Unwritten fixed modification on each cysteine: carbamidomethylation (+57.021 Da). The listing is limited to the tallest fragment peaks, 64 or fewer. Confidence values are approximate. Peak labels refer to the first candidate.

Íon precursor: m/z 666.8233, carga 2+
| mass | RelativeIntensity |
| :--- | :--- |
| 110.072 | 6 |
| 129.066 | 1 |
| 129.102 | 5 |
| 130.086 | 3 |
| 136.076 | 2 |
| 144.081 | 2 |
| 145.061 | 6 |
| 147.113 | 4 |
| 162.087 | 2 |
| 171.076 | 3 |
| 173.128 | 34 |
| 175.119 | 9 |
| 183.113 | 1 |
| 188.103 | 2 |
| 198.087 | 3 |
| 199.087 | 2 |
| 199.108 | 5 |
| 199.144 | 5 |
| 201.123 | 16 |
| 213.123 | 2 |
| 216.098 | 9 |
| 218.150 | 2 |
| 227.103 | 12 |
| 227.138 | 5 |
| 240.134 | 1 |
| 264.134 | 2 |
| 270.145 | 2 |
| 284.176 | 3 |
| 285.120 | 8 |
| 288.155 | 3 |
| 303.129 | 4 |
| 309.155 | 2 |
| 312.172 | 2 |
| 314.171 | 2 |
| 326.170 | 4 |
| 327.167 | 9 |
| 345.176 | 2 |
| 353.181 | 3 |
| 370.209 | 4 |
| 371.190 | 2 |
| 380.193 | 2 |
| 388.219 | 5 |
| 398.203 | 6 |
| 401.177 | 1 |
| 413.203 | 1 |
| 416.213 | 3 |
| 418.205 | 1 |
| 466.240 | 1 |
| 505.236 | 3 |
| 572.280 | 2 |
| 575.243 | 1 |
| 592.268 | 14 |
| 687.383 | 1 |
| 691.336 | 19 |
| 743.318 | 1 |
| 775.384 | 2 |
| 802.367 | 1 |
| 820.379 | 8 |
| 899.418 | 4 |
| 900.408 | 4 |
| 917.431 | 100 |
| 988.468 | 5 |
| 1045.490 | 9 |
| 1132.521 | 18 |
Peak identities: 129.07 = int. GA; 145.06 = int. SG; 173.13 = a2; 175.12 = y1; 183.11 = b2-H2O; 198.09 = int. SGA-H2O; 199.11 = int. PE-CO; 201.12 = b2; 216.10 = int. SGA; 227.10 = int. PE; 270.15 = b3-H2O; 288.16 = b3; 326.17 = int. PEV; 327.17 = b4-H2O; 345.18 = b4; 388.22 = a5; 398.20 = b5-H2O; 401.18 = y3-NH3; 413.20 = int. PEVS; 416.21 = b5; 418.21 = y3; 505.24 = y4; 575.24 = y5-NH3; 592.27 = y5; 691.34 = y6; 802.37 = y7-H2O; 820.38 = y7; 899.42 = y8-H2O; 900.41 = y8-NH3; 917.43 = y8; 988.47 = y9; 1045.49 = y10; 1132.52 = y11
Best match: SLSGAPEVSSNER
Confidence: firm
Calculated monoisotopic mass: 1331.6317 Da; Error: +0.2 ppm; Bonds covered: 10 of 12; Residues whose order the peaks leave open: S1-L2, N11-E12

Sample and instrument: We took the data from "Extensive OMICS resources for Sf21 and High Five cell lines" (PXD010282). Organisms in this study: Spodoptera frugiperda and Trichoplusia ni. The proteins had been digested by trypsin. The peak lists were processed by MaxQuant, which moves fragments of known charge to their 1+ m/z.